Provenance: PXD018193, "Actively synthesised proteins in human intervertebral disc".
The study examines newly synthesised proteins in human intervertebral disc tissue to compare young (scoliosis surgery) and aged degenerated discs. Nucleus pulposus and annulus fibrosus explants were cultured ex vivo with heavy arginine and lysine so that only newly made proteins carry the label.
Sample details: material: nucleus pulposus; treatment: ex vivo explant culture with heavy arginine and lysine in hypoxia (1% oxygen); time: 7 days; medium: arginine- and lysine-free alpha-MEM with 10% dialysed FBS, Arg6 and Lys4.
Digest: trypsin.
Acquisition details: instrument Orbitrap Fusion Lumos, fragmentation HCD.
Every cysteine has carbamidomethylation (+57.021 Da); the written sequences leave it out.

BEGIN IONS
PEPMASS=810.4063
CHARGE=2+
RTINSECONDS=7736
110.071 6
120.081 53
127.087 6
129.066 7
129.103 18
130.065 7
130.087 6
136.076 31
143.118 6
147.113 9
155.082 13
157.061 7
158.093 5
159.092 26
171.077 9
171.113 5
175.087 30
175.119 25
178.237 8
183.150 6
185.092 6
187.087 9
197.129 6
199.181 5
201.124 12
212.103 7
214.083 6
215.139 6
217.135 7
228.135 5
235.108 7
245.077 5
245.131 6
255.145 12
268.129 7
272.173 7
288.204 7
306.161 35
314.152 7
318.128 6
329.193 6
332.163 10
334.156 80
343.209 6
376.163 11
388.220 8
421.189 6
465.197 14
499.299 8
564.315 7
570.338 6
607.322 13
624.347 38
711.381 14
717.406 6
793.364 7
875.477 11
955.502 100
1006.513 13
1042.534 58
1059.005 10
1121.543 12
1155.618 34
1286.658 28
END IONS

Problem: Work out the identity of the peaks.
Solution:
y9: 955.502
b2: 334.156
y10: 1042.534
imm(F): 120.081
y6: 624.347
a2: 306.161
y11: 1155.618
y12: 1286.658
imm(W): 159.092
y1: 175.119
y7: 711.381
b3: 465.197
y6-NH3: 607.322
internal LS: 201.124
internal MLS: 332.163
internal FS: 235.108
internal ML-CO: 217.135
internal MLS-H2O: 314.152
internal SP: 185.092
internal WM: 318.128
internal ML: 245.131
y3: 343.209
y1-NH3: 158.093

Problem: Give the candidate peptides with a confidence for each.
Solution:
- FWMLSPFSPPSPAR	0.98

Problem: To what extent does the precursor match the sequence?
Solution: Using the theoretical m/z of 810.4056, one obtains an error of +0.9 ppm.

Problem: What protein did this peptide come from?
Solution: Proteoglycan 4 (PRG4, Q92954), residues 1170 to 1183.

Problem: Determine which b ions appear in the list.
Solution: b2 and b3.

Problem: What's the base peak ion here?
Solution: Ion: y9. m/z: 955.502. Corresponds to the last 9 residues (PFSPPSPAR), charge 1+.